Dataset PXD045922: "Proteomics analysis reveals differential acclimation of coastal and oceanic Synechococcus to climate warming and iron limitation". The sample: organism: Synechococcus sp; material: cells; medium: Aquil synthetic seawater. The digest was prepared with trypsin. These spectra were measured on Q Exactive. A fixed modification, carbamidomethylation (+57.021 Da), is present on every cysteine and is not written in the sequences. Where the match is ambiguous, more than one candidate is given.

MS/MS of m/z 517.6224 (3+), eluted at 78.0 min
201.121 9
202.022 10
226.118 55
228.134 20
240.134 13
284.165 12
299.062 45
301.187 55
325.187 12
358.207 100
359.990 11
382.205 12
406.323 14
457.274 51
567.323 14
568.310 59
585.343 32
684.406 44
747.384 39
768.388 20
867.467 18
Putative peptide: EKPQVGEVVQVGPGK (prob. 0.90)
Molecular formula: C68H115N19O22; Calculated monoisotopic mass: 1549.8464 Da; Mass error: -0.7 ppm; Explained intensity: 78%
Matched peaks: 301.187: y3, 358.207: y4, 457.274: y5, 585.343: y6, 684.406: y7, 768.388: b7, 867.467: b8, 284.165: y3-NH3, 568.310: y6-NH3, 240.134: b2-H2O, 226.118: int(PQ), 228.134: int(QV), 325.187: int(PQV), 382.205: int(PQVG)